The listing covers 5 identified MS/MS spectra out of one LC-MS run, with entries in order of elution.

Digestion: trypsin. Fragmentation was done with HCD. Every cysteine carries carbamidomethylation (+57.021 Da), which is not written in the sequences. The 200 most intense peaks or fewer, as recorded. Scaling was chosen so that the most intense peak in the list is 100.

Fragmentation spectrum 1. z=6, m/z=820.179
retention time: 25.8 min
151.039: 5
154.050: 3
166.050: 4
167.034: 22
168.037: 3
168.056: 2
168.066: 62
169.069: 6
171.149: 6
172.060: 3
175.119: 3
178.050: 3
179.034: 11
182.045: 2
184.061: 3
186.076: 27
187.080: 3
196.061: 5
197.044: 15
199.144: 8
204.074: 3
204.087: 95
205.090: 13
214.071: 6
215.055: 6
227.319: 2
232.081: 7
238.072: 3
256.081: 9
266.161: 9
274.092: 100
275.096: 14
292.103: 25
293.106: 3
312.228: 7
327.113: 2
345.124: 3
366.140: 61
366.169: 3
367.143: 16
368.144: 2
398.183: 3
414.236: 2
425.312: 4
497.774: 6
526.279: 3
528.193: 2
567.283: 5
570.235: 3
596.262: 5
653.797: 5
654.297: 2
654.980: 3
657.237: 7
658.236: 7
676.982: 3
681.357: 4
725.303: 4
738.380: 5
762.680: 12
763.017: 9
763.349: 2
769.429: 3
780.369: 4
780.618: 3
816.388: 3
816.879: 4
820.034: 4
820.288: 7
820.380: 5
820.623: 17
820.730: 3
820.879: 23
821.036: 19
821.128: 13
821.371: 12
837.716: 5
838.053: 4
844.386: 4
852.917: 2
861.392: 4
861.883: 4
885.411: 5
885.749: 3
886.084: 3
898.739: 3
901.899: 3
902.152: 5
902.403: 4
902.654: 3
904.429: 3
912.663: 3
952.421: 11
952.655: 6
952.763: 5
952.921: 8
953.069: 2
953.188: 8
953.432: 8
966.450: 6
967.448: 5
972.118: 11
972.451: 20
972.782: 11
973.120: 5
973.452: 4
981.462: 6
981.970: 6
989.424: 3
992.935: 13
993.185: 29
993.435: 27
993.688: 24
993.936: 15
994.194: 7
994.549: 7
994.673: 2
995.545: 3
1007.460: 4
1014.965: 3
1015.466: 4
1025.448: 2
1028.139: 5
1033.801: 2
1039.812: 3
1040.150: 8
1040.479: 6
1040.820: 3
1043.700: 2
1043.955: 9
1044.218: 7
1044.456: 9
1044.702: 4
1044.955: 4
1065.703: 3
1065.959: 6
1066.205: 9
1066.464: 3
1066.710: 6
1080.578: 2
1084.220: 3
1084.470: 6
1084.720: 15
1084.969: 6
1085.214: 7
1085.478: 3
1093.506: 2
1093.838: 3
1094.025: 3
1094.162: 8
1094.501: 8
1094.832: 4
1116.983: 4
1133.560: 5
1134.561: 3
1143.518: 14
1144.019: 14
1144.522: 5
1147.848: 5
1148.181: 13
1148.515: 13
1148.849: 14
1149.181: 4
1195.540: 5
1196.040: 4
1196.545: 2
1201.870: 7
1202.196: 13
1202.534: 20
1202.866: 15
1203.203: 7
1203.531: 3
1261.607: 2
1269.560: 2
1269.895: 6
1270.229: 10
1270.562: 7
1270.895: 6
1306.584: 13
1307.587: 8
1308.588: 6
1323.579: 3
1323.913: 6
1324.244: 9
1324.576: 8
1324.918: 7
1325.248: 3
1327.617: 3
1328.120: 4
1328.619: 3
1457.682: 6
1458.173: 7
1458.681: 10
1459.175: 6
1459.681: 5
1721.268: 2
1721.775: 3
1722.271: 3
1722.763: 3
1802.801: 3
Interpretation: YPHKPEINSTTHPGADLQENFCR with an N-glycan of composition HexNAc4Hex5NeuAc2 (+2204.772 Da); the site is not settled (highly likely)
Fragment ions: y1 175.119; y4 596.262; y5 725.303; y7 966.450; y11 1306.584; y11(2+) 653.797; b3 398.183; b4 526.279; HexNAc-2H2O oxonium 168.066; HexNAc-H2O oxonium 186.076; HexNAc oxonium 204.087; NeuAc-H2O oxonium 274.092; NeuAc oxonium 292.103; HexHexNAc oxonium 366.140; HexHexNAcNeuAc oxonium 657.237; Y0(3+) 904.429; Y1(3+) 972.118; Y2(3+) 1039.812; Y4(3+) 1147.848; Y5(3+) 1201.870; Y1(2+) 1457.682; internal-HK 266.161; HexNAc-2H2O oxonium+i 169.069; HexNAc-H2O oxonium+i 187.080; HexNAc oxonium+i 205.090; NeuAc-H2O oxonium+i 275.096; NeuAc oxonium+i 293.106; HexHexNAc oxonium+i 367.143; HexHexNAc oxonium+2i 368.144; y11(2+)+i 654.297; y7+i 967.448; Y1(3+)+i 972.451; Y1(3+)+2i 972.782; Y1(3+)+3i 973.120; Y2(3+)+i 1040.150; Y2(3+)+2i 1040.479; Y2(3+)+3i 1040.820; Y4(3+)+i 1148.181; Y4(3+)+2i 1148.515; Y4(3+)+3i 1148.849; Y5(3+)+i 1202.196; Y5(3+)+2i 1202.534; Y5(3+)+3i 1202.866; y11+i 1307.587; y11+2i 1308.588; Y1(2+)+i 1458.173; Y1(2+)+2i 1458.681; Y1(2+)+3i 1459.175

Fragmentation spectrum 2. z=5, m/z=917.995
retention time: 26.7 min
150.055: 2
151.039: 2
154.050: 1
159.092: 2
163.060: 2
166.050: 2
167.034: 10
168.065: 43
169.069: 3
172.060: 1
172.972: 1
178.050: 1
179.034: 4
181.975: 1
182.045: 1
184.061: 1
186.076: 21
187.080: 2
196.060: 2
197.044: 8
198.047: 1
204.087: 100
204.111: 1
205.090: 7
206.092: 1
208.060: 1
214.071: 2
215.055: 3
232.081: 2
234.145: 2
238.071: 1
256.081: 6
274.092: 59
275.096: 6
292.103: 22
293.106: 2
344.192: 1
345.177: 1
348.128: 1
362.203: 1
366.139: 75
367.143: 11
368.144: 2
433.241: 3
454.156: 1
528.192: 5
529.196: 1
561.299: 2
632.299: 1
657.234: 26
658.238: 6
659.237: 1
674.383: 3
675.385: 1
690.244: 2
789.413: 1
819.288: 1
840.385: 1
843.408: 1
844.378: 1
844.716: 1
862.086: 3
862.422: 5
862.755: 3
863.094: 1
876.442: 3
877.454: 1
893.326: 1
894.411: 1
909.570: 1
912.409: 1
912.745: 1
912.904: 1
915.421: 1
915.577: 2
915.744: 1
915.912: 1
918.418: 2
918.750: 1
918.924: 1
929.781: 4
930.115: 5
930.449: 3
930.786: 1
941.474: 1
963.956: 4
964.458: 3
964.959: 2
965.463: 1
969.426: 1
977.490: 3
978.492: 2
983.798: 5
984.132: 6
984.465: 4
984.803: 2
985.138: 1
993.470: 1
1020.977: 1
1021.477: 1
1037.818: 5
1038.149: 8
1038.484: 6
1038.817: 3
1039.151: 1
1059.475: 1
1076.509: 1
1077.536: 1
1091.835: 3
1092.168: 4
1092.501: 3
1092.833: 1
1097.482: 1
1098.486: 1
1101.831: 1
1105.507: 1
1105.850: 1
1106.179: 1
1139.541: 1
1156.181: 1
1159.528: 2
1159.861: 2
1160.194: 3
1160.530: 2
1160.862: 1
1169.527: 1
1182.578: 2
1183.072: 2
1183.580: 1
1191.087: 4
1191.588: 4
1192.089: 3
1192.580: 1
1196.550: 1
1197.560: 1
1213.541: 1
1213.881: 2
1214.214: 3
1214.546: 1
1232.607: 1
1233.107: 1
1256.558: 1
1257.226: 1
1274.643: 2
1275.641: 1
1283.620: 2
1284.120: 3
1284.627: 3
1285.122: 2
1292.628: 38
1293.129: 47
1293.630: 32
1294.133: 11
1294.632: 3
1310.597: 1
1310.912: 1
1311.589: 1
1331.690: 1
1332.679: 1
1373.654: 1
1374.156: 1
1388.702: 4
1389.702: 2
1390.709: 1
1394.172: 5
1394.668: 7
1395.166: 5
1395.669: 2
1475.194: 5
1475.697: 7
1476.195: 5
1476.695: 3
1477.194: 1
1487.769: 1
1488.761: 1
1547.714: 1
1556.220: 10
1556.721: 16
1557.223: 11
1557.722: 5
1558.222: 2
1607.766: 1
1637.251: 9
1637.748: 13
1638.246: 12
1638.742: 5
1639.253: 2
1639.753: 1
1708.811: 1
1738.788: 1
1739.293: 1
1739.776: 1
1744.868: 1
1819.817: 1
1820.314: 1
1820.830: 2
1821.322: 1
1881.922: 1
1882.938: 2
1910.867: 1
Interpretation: NN(HexNAc4Hex5NeuAc2)ATVHEQVGGPSLTSDLQAQSK (highly likely)
Elemental formula: C182H297N37O99
Fragment ions: y2 234.145; y3 362.203; y4 433.241; y5 561.299; y6 674.383; y7 789.413; y8 876.442; y9 977.490; y13 1331.690; y14 1388.702; y15 1487.769; y18 1881.922; y18(2+) 941.474; y3-H2O 344.192; HexNAc-2H2O oxonium 168.065; HexNAc-H2O oxonium 186.076; HexNAc oxonium 204.087; NeuAc-H2O oxonium 274.092; NeuAc oxonium 292.103; HexHexNAc oxonium 366.139; Hex2HexNAc oxonium 528.192; HexHexNAcNeuAc oxonium 657.234; Y1(3+) 862.086; Y2(3+) 929.781; Y3(3+) 983.798; Y4(3+) 1037.818; Y5(3+) 1091.835; Y0(2+) 1191.087; Y1(2+) 1292.628; Y2(2+) 1394.172; Y3(2+) 1475.194; Y4(2+) 1556.220; Y5(2+) 1637.251; HexNAc-2H2O oxonium+i 169.069; HexNAc-H2O oxonium+i 187.080; HexNAc oxonium+i 205.090; HexNAc oxonium+2i 206.092; NeuAc-H2O oxonium+i 275.096; NeuAc oxonium+i 293.106; HexHexNAc oxonium+i 367.143; HexHexNAc oxonium+2i 368.144; Hex2HexNAc oxonium+i 529.196; HexHexNAcNeuAc oxonium+i 658.238; HexHexNAcNeuAc oxonium+2i 659.237; y6+i 675.385; Y1(3+)+i 862.422; Y1(3+)+2i 862.755; Y1(3+)+3i 863.094; y8+i 877.454; Y2(3+)+i 930.115; Y2(3+)+2i 930.449; Y2(3+)+3i 930.786; y9+i 978.492; Y3(3+)+i 984.132; Y3(3+)+2i 984.465; Y3(3+)+3i 984.803; Y4(3+)+i 1038.149; Y4(3+)+2i 1038.484; Y4(3+)+3i 1038.817; Y5(3+)+i 1092.168; Y5(3+)+2i 1092.501; Y5(3+)+3i 1092.833; Y0(2+)+i 1191.588; Y0(2+)+2i 1192.089; Y0(2+)+3i 1192.580; Y1(2+)+i 1293.129; Y1(2+)+2i 1293.630; Y1(2+)+3i 1294.133; y14+i 1389.702; y14+2i 1390.709; Y2(2+)+i 1394.668; Y2(2+)+2i 1395.166; Y2(2+)+3i 1395.669; Y3(2+)+i 1475.697; Y3(2+)+2i 1476.195; Y3(2+)+3i 1476.695; y15+i 1488.761; Y4(2+)+i 1556.721; Y4(2+)+2i 1557.223; Y4(2+)+3i 1557.722; Y5(2+)+i 1637.748; Y5(2+)+2i 1638.246; Y5(2+)+3i 1638.742; y18+i 1882.938

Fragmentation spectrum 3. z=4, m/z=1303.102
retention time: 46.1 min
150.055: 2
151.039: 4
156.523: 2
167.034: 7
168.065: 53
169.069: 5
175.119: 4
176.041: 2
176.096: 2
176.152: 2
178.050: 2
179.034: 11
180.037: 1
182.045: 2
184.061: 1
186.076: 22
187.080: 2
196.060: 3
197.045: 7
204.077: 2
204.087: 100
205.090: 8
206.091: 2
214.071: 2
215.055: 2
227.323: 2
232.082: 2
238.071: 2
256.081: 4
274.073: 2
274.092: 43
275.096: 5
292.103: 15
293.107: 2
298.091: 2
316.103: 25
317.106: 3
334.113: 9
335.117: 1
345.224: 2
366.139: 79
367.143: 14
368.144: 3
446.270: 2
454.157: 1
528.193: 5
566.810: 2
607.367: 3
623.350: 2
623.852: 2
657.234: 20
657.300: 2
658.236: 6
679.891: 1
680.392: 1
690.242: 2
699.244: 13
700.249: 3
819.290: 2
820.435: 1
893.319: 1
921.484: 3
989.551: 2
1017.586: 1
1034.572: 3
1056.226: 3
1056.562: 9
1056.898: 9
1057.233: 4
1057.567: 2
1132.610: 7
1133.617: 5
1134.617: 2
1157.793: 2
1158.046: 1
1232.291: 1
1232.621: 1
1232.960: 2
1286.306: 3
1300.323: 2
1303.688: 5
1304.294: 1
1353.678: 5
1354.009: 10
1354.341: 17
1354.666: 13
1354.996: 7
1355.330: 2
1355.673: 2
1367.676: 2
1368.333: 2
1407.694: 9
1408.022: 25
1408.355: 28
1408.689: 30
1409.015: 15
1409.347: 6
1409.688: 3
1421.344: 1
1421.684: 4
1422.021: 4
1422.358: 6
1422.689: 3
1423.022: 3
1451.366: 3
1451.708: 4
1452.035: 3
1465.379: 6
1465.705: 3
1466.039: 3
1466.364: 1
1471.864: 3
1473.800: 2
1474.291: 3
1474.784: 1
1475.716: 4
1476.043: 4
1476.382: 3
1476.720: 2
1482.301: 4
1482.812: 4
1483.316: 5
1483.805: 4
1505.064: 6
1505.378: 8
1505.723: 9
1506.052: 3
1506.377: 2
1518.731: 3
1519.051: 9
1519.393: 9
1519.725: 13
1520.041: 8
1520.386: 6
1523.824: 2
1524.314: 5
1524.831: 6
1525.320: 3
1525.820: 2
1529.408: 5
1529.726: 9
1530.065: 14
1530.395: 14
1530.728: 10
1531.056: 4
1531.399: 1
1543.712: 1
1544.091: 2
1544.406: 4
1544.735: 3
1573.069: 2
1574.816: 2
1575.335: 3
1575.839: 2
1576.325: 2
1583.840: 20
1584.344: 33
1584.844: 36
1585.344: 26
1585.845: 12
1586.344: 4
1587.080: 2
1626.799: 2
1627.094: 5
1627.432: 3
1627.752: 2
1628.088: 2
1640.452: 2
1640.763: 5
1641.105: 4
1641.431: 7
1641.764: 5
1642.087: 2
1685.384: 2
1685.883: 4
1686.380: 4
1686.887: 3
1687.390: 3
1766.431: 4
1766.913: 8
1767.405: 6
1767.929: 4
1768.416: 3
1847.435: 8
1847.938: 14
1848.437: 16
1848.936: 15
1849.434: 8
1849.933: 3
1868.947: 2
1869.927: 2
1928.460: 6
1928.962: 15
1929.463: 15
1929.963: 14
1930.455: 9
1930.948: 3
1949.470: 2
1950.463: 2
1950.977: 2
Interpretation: LSLHRPALEDLLLGSEAN(HexNAc5Hex4NeuAc2)LTCTLTGLR (highly likely)
Elemental formula: C214H358N44O102S
Fragment ions: y1 175.119; y3 345.224; y4 446.270; y7 820.435; y8 921.484; y9 1034.572; b5 607.367; b9 1017.586; b10 1132.610; b10(2+) 566.810; b11(2+) 623.350; b12(2+) 679.891; b13 1471.864; y14-NH3 1475.716; HexNAc-2H2O oxonium 168.065; HexNAc-H2O oxonium 186.076; HexNAc oxonium 204.087; NeuAc-H2O oxonium 274.092; NeuAc oxonium 292.103; HexHexNAc oxonium 366.139; Hex2HexNAc oxonium 528.193; HexHexNAcNeuAc oxonium 657.234; Y1(3+) 1056.226; Y0(2+) 1482.301; Y1(2+) 1583.840; Y2(2+) 1685.384; Y4(2+) 1847.435; Y5(2+) 1928.460; HexNAc-2H2O oxonium+i 169.069; HexNAc-H2O oxonium+i 187.080; HexNAc oxonium+i 205.090; NeuAc-H2O oxonium+i 275.096; NeuAc oxonium+i 293.107; HexHexNAc oxonium+i 367.143; HexHexNAc oxonium+2i 368.144; b11(2+)+i 623.852; HexHexNAcNeuAc oxonium+i 658.236; b12(2+)+i 680.392; Y1(3+)+i 1056.562; Y1(3+)+2i 1056.898; Y1(3+)+3i 1057.233; b10+i 1133.617; b10+2i 1134.617; y14-NH3+i 1476.720; Y0(2+)+i 1482.812; Y0(2+)+2i 1483.316; Y0(2+)+3i 1483.805; Y1(2+)+i 1584.344; Y1(2+)+2i 1584.844; Y1(2+)+3i 1585.344; Y2(2+)+i 1685.883; Y2(2+)+2i 1686.380; Y2(2+)+3i 1686.887; Y4(2+)+i 1847.938; Y4(2+)+2i 1848.437; Y4(2+)+3i 1848.936; Y5(2+)+i 1928.962; Y5(2+)+2i 1929.463; Y5(2+)+3i 1929.963

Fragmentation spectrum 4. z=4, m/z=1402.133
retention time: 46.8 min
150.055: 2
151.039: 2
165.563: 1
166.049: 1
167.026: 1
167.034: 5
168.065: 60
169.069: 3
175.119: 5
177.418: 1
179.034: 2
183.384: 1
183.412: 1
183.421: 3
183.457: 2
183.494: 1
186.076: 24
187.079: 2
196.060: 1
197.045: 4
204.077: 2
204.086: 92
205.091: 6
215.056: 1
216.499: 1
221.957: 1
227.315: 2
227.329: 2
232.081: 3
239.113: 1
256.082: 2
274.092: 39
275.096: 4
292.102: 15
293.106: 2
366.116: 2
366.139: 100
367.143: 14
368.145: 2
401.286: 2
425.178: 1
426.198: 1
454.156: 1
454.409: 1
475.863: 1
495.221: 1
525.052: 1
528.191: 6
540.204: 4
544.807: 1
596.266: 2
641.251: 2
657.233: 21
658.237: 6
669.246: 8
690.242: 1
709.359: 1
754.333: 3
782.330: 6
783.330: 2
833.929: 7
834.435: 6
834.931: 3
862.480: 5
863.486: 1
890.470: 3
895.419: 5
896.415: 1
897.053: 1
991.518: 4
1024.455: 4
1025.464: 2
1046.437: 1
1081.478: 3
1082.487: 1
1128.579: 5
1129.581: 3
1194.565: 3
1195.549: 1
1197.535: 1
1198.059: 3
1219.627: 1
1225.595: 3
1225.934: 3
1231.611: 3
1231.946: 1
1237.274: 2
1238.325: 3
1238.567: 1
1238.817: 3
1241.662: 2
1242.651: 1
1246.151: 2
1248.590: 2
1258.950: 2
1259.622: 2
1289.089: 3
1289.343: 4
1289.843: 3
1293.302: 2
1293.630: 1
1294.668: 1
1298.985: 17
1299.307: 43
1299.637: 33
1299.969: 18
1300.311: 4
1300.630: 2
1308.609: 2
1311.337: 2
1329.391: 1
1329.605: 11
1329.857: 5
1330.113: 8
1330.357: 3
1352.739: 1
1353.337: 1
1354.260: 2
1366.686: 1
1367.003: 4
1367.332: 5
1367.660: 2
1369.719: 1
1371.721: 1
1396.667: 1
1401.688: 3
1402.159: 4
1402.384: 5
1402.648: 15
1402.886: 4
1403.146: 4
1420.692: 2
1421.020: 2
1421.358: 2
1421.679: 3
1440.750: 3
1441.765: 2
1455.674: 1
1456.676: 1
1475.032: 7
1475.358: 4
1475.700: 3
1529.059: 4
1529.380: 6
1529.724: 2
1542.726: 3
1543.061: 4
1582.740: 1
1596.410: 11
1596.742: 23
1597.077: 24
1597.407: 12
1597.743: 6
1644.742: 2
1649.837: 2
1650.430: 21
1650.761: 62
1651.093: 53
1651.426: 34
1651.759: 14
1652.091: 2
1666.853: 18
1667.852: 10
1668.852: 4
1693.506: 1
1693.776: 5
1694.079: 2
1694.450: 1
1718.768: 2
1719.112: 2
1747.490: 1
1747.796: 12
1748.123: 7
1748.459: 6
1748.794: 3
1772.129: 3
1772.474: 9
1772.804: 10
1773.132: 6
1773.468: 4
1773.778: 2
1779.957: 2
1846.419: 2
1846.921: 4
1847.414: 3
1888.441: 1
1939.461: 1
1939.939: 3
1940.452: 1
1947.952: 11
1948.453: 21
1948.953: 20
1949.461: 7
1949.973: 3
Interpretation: ADTHDEILEGLNFN(HexNAc4Hex5NeuAc1)LTEIPEAQIHEGFQELLR (highly likely)
Elemental formula: C236H370N48O108
Fragment ions: y1 175.119; y3 401.286; y7 862.480; y8 991.518; y9 1128.579; y10 1241.662; y11 1369.719; y12 1440.750; y14 1666.853; y14(2+) 833.929; y15(2+) 890.470; b5 540.204; b6 669.246; b7 782.330; b8 895.419; b9 1024.455; b10 1081.478; b11 1194.565; b12 1308.609; b13 1455.674; y14-NH3 1649.837; a6 641.251; a7 754.333; HexNAc-2H2O oxonium 168.065; HexNAc-H2O oxonium 186.076; HexNAc oxonium 204.086; NeuAc-H2O oxonium 274.092; NeuAc oxonium 292.102; HexHexNAc oxonium 366.139; Hex2HexNAc oxonium 528.191; HexHexNAcNeuAc oxonium 657.233; Y3(3+) 1420.692; Y0(2+) 1846.419; Y1(2+) 1947.952; internal-TH 239.113; internal-PEAQ 426.198; internal-HDEI 495.221; HexNAc-2H2O oxonium+i 169.069; HexNAc-H2O oxonium+i 187.079; HexNAc oxonium+i 205.091; NeuAc-H2O oxonium+i 275.096; NeuAc oxonium+i 293.106; HexHexNAc oxonium+i 367.143; HexHexNAc oxonium+2i 368.145; HexHexNAcNeuAc oxonium+i 658.237; b7+i 783.330; y14(2+)+i 834.435; y14(2+)+2i 834.931; y7+i 863.486; b8+i 896.415; b9+i 1025.464; b10+i 1082.487; y9+i 1129.581; Y3(3+)+i 1421.020; Y3(3+)+2i 1421.358; y12+i 1441.765; b13+i 1456.676; y14+i 1667.852; y14+2i 1668.852; Y0(2+)+i 1846.921; Y0(2+)+2i 1847.414; Y1(2+)+i 1948.453; Y1(2+)+2i 1948.953; Y1(2+)+3i 1949.461

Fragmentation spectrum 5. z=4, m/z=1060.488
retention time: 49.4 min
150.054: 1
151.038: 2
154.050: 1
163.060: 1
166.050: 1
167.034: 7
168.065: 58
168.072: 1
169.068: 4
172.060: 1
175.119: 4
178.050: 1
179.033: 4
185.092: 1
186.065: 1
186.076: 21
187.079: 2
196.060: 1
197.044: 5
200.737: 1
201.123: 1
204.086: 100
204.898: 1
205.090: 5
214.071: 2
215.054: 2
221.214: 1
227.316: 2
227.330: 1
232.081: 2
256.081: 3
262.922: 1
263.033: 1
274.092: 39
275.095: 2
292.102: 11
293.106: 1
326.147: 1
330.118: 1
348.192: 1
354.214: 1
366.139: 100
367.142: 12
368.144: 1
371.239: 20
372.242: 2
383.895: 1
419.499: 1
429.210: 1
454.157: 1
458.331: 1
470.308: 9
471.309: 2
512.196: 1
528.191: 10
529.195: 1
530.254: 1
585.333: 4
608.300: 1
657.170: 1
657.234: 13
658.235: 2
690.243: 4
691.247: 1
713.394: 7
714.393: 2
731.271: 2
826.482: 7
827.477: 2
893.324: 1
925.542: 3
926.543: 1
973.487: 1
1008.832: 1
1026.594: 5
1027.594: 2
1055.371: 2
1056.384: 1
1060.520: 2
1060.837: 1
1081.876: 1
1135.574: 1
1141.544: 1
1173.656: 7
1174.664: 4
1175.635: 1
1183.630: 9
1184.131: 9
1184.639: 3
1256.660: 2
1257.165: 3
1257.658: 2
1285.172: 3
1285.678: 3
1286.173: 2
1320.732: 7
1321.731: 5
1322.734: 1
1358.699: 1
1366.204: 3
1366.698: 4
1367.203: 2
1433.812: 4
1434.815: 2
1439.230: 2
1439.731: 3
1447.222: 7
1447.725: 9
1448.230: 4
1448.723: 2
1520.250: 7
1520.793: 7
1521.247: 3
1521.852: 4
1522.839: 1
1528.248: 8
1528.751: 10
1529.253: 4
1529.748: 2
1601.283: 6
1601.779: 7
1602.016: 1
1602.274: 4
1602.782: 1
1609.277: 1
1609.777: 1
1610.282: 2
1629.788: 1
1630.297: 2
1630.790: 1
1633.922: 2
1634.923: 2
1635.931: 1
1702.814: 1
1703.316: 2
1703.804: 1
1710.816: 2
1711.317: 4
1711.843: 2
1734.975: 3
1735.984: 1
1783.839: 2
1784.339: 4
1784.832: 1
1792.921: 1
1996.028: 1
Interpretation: VSNQTLSLFFTVLQDVPVR, glycosylated (about 2076 Da of glycan, composition uncertain) (highly likely)
Fragment ions: y1 175.119; y3 371.239; y4 470.308; y5 585.333; y6 713.394; y7 826.482; y8 925.542; y9 1026.594; y10 1173.656; y11 1320.732; y12 1433.812; y14 1633.922; y15 1734.975; y3-NH3 354.214; HexNAc-2H2O oxonium 168.065; HexNAc-H2O oxonium 186.076; HexNAc oxonium 204.086; NeuAc-H2O oxonium 274.092; NeuAc oxonium 292.102; HexHexNAc oxonium 366.139; Hex2HexNAc oxonium 528.191; HexHexNAcNeuAc oxonium 657.234; Y1(2+) 1183.630; Y2(2+) 1285.172; Y3(2+) 1366.204; Y4(2+) 1447.222; Y5(2+) 1528.248; internal-LS 201.123; internal-SLF 348.192; HexNAc-2H2O oxonium+i 169.068; HexNAc-H2O oxonium+i 187.079; HexNAc oxonium+i 205.090; NeuAc-H2O oxonium+i 275.095; NeuAc oxonium+i 293.106; HexHexNAc oxonium+i 367.142; HexHexNAc oxonium+2i 368.144; y3+i 372.242; y4+i 471.309; Hex2HexNAc oxonium+i 529.195; HexHexNAcNeuAc oxonium+i 658.235; y6+i 714.393; y8+i 926.543; y9+i 1027.594; y10+i 1174.664; Y1(2+)+i 1184.131; Y1(2+)+2i 1184.639; Y2(2+)+i 1285.678; Y2(2+)+2i 1286.173; y11+i 1321.731; y11+2i 1322.734; Y3(2+)+i 1366.698; Y3(2+)+2i 1367.203; y12+i 1434.815; Y4(2+)+i 1447.725; Y4(2+)+2i 1448.230; Y4(2+)+3i 1448.723; Y5(2+)+i 1528.751; Y5(2+)+2i 1529.253; Y5(2+)+3i 1529.748; y14+i 1634.923; y14+2i 1635.931; y15+i 1735.984